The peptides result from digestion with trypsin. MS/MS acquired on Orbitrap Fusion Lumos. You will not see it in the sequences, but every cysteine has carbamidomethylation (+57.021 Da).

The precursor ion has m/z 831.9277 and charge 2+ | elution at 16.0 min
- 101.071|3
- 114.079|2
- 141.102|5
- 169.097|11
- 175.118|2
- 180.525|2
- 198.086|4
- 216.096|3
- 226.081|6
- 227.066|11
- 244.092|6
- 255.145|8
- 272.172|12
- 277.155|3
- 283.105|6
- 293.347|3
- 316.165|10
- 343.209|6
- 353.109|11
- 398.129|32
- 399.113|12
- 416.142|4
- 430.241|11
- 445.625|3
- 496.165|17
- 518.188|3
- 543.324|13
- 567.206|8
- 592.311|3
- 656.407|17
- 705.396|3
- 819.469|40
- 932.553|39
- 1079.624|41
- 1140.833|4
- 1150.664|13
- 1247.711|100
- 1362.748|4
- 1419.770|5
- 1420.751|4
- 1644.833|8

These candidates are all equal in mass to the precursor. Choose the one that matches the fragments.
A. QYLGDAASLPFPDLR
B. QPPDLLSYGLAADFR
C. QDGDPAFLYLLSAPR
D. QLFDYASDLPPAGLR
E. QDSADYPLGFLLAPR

Candidate C: QDGDPAFLYLLSAPR. Number of matched b and y ions: 1 for A, 1 for B, 15 for C, 1 for D and 5 for E.

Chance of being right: 0.99
Fragment ions: a1+ 101.071; int(PA-CO) 141.102; int(PA) 169.097; y1+ 175.118; a2+ 216.096; b2-H2O+ 226.081; b2-NH3+ 227.066; b2+ 244.092; y2-NH3+ 255.145; y2+ 272.172; int(LY) 277.155; b3-H2O+ 283.105; int(PAF) 316.165; y3+ 343.209; b4-H2O+ 398.129; b4-NH3+ 399.113; b4+ 416.142; y4+ 430.241; b5-NH3+ 496.165; y5+ 543.324; b6-NH3+ 567.206; int(PAFLY) 592.311; y6+ 656.407; int(PAFLYL) 705.396; y7+ 819.469; y8+ 932.553; y9+ 1079.624; y10+ 1150.664; y11+ 1247.711; y12+ 1362.748; y13+ 1419.770